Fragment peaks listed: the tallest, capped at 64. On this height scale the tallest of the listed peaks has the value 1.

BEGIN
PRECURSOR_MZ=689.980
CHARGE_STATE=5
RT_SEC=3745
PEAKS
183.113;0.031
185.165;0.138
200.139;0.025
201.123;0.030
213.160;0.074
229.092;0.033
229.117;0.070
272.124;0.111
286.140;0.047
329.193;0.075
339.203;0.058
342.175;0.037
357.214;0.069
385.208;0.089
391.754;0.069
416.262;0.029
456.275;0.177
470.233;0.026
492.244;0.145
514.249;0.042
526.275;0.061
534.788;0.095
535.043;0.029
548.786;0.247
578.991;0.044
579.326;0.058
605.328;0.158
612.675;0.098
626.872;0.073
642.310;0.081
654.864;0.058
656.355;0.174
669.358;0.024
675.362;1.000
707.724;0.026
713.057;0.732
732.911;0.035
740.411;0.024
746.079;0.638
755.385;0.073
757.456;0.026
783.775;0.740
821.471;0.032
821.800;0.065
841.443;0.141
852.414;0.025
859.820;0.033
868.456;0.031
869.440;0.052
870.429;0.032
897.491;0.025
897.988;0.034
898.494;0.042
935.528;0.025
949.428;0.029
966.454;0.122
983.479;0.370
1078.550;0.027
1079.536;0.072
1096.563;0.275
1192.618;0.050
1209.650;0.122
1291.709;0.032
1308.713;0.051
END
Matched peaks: internal LV-CO = 185.165 | a2 = 201.123 | internal LV = 213.160 | internal NN = 229.092 | b2 = 229.117 | internal DGV = 272.124 | b3 = 286.140 | y3 = 329.193 | internal LNN = 342.175 | a4 = 357.214 | b4 = 385.208 | y7++ = 391.754 | y8++ = 456.275 | internal QLNN = 470.233 | b5 = 514.249 | y15+++ = 578.991 | y15+++ isotope = 579.326 | y16+++ = 612.675 | y11++ = 626.872 | b6 = 642.310 | y17+++ = 656.355 | y18+++ = 675.362 | y19+++ = 713.057 | y13++ = 732.911 | y20+++ = 746.079 | y21+++ = 783.775 | y22+++ = 821.471 | y22+++ isotope = 821.800 | a8 = 841.443 | b8-NH3 = 852.414 | b8 = 869.440 | y24+++ = 897.491 | b9-NH3 = 966.454 | b9 = 983.479 | b10-H2O = 1078.550 | b10-NH3 = 1079.536 | b10 = 1096.563 | b11-NH3 = 1192.618 | b11 = 1209.650 | b12 = 1308.713
Top candidate: IDGVEQLNNILVIGMTNRPDLIDEALLRPGR with an M+1 precursor
Chance of being right: 90%
Runners-up: none in contention
PTMs: none | Elemental formula: C149H254N44O47S | Calculated monoisotopic mass: 3443.8559 Da | Share of listed intensity explained: 82% | Order taken from the database: I1-D2, N17-R18, P19-D20, L21-D23, A25-R28, P29-R31

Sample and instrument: Species: Homo sapiens. The protein sample was treated with trypsin for digestion. The technique used to fragment the peptides was HCD.